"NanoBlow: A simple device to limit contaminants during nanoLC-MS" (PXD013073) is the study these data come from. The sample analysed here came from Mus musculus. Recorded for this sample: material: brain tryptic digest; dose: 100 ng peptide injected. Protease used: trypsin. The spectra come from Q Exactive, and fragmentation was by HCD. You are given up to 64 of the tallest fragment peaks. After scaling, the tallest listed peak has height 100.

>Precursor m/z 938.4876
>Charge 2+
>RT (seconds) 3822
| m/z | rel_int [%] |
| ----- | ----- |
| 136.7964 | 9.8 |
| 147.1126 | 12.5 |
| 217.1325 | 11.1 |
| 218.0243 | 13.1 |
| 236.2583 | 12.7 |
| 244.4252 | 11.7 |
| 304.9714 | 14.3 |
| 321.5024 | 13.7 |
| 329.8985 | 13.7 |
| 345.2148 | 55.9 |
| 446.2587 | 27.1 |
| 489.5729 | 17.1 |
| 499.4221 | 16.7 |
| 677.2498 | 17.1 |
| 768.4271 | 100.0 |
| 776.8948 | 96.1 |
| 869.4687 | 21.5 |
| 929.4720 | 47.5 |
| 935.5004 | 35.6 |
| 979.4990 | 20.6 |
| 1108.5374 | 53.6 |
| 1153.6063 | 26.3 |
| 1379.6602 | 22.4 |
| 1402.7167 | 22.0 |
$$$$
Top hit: (pyro)-QVLPSGASHFTPPQTPTK
Match probability: 90%
Modified residues: cyclisation to pyroglutamate on the N-terminus | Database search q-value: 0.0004 | Species: Mus musculus | Measured neutral mass: 1874.961 Da | Order not fixed by the main ion series: Q1-L3, P4-S8, H9-F10, P12-Q14, P16-T17
Peak annotations: 147.11 [y1] | 345.21 [y3] | 446.26 [y4] | 768.43 [y7] | 776.89 [y15^2] | 869.47 [y8] | 929.47 [parent-H2O^2] | 1108.54 [b11] | 1153.61 [y10]